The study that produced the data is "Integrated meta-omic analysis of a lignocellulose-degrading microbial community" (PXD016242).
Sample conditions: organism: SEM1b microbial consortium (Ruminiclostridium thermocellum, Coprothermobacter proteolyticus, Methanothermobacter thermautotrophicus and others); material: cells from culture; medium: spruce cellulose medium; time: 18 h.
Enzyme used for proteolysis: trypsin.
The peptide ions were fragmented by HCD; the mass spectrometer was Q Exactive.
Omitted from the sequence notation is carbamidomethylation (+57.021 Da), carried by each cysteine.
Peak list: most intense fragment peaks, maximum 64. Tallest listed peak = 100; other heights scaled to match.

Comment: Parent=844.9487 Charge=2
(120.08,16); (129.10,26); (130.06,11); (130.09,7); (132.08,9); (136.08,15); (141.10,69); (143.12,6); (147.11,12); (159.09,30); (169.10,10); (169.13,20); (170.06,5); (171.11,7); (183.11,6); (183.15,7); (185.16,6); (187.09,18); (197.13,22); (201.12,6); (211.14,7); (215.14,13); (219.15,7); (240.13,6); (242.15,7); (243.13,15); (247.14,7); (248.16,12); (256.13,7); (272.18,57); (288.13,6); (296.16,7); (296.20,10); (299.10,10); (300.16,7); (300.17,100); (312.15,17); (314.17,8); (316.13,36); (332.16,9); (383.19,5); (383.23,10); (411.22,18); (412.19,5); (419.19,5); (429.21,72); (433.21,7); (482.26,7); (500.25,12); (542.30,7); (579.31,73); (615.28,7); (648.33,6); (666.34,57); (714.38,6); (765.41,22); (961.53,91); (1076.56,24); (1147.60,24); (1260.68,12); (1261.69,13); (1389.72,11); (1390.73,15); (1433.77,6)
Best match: not identified
Observed mass: 1687.883 Da